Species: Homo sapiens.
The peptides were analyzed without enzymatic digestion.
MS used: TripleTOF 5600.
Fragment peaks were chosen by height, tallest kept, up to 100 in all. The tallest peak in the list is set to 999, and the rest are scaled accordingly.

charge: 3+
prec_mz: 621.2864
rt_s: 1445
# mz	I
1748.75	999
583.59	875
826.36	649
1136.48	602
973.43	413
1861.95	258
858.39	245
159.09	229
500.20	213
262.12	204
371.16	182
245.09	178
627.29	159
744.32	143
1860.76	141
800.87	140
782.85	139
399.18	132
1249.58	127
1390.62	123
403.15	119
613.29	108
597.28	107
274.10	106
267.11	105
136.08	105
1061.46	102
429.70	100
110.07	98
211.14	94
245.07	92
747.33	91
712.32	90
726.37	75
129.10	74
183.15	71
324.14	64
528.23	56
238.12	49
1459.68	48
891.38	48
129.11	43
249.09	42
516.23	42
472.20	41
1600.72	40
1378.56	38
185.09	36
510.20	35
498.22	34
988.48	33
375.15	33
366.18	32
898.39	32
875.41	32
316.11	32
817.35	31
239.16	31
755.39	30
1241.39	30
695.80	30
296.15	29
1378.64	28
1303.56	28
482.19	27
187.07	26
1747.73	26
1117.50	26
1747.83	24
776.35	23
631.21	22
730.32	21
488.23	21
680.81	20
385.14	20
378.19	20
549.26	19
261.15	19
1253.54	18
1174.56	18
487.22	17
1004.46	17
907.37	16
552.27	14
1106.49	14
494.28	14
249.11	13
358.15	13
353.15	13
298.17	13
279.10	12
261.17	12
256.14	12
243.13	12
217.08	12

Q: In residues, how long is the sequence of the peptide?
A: It contains 16 residues.

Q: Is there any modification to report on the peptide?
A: None.

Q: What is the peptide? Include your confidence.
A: LPSADEIYDCKVEHWG
Match probability: 99%
Lower-ranked matches: nothing close

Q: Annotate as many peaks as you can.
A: 110.07 immonium H; 136.08 immonium Y; 159.09 immonium W; 183.15 a2; 185.09 internal PS; 211.14 b2; 243.13 internal EI; 262.12 y2; 267.11 internal EH; 274.10 internal SAD; 298.17 b3; 316.11 internal ADE; 366.18 internal VEH; 371.16 internal PSAD; 378.19 y6²⁺; 399.18 y3; 403.15 internal SADE; 429.70 y7²⁺; 487.22 y8²⁺; 510.20 y4-H2O; 528.23 y4; 583.59 y15³⁺; 613.29 b6; 627.29 y5; 680.81 y11-H2O²⁺; 726.37 b7; 747.33 y12²⁺; 755.39 y6; 782.85 y13²⁺; 800.87 b14²⁺; 817.35 y14-H2O²⁺; 826.36 y14²⁺; 858.39 y7; 973.43 y8; 1004.46 b9; 1136.48 y9; 1249.58 y10; 1378.64 y11; 1600.72 b14; 1748.75 y15